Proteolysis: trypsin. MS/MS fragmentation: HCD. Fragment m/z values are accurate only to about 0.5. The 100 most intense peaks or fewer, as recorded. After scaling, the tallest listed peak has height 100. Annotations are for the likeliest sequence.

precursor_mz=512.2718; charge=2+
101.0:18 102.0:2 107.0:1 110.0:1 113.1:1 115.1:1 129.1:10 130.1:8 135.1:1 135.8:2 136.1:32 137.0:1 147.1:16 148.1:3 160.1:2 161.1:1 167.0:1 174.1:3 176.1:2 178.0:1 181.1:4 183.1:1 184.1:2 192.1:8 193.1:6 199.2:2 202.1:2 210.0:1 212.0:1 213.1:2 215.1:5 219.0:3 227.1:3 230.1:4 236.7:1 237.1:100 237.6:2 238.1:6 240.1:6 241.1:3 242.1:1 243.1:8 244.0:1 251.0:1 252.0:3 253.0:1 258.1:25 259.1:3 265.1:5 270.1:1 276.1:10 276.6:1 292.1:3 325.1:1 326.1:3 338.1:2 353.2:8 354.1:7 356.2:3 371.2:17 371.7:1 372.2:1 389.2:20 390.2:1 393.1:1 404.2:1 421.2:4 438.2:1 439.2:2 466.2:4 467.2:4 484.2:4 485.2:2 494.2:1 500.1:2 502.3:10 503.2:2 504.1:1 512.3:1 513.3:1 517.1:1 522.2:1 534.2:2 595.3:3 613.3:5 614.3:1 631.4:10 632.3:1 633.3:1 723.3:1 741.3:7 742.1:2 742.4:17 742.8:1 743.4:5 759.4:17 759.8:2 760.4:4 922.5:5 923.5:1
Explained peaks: y1 (147.1) | y2 (276.1) | y3 (389.2) | y4 (502.3) | y5 (631.4) | y6 (759.4) | y7 (922.5) | b2 (265.1) | y1-H2O (129.1) | y2-H2O (258.1) | y4-H2O (484.2) | y5-H2O (613.3) | y6-H2O (741.3) | y6-NH3 (742.4) | a2 (237.1) | y3-H2O or y6-H2O^2+ (371.2) | imm(Y) (136.1) | y3 isotope (390.2) | y4-H2O isotope (485.2) | y4 isotope (503.2) | y5 isotope (632.3) | y7 isotope (923.5)
Proposed peptide: TYQEILEK
Estimated confidence: 99%
Other possibilities: none found
Chemical formula: C46H74N10O16
Calculated mass: 1022.5284 Da
Explained intensity: 60%
Bonds covered: 7 of 7
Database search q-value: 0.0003
Residues the ladder does not order: none